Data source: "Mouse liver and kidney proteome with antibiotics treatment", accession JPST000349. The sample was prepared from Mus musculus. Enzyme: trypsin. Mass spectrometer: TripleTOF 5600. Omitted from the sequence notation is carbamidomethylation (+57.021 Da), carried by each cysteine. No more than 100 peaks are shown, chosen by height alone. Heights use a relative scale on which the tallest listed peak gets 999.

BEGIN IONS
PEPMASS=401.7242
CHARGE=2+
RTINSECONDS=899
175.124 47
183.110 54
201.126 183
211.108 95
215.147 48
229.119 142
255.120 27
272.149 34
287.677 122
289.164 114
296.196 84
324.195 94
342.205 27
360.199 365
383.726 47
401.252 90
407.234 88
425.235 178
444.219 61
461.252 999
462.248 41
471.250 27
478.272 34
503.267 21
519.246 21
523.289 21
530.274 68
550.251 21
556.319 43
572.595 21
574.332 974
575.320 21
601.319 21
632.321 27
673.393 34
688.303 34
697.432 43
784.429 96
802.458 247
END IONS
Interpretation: EVITANR
Match confidence: 0.99
Runners-up: n/a
Modifications: none | Molecular formula: C33H59N11O12 | Matched intensity: 70% | Backbone bonds with an ion: 5 of 6 | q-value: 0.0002 | Species: Mus musculus
Labelled peaks:
201.13  a2
211.11  b2-H2O
229.12  b2
289.16  y2
324.20  b3-H2O
342.21  b3
360.20  y3
425.24  b4-H2O
444.22  y4-NH3
461.25  y4
556.32  y5-H2O
574.33  y5
673.39  y6